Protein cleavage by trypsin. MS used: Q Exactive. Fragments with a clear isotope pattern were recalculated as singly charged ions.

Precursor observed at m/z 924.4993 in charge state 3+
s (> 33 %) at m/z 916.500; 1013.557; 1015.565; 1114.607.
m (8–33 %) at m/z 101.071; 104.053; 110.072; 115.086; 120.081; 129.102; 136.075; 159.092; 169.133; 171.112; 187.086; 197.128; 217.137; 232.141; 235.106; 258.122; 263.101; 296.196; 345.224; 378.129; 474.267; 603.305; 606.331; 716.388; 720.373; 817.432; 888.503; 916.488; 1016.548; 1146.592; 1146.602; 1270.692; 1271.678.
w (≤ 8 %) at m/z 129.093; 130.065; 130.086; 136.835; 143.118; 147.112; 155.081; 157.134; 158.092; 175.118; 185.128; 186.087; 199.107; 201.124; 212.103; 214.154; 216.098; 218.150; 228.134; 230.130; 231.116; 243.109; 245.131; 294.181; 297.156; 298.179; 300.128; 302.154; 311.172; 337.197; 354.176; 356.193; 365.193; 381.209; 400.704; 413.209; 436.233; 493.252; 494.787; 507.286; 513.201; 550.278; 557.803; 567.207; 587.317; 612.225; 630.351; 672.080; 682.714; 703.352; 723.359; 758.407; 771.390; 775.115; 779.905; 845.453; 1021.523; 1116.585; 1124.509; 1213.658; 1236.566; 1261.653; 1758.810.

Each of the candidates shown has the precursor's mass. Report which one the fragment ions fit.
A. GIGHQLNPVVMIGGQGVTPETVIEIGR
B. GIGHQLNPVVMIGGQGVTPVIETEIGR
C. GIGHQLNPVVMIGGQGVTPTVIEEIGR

C; GIGHQLNPVVMIGGQGVTPTVIEEIGR.

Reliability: near certain, 99%
Ions assigned: {"y1": 175.118, "y2": 232.141, "y3": 345.224, "y4": 474.267, "y5": 603.305, "y5++": 302.154, "y6": 716.388, "y9": 1013.557, "y9++": 507.286, "y10": 1114.607, "y10++": 557.803, "y11": 1213.658, "y12": 1270.692, "b2": 171.112, "b3": 228.134, "b4": 365.193, "b5": 493.252, "b6": 606.331, "b7": 720.373, "b8": 817.432, "b9": 916.500, "b10": 1015.565, "b11": 1146.602, "b12++": 630.351, "b16++": 779.905, "y1-NH3": 158.092, "b7-NH3": 703.352, "b8-NH3++": 400.704, "b16-NH3++": 771.390, "b25-H2O++": 1261.653, "a2": 143.118, "a4": 337.197, "a9": 888.503, "int(PV-CO)": 169.133, "int(GQ)": 186.087, "int(PV)": 197.128, "int(TP)": 199.107, "int(VT)": 201.124, "int(NP)": 212.103, "int(MI-CO)": 217.137, "int(VM)": 231.116, "int(GGQ)": 243.109, "int(MI)": 245.131, "int(PVV)": 296.196, "int(GGQG)": 300.128, "int(NPV)": 311.172, "int(QLN)": 356.193, "immonium Q": 101.071, "immonium M": 104.053, "immonium H": 110.072}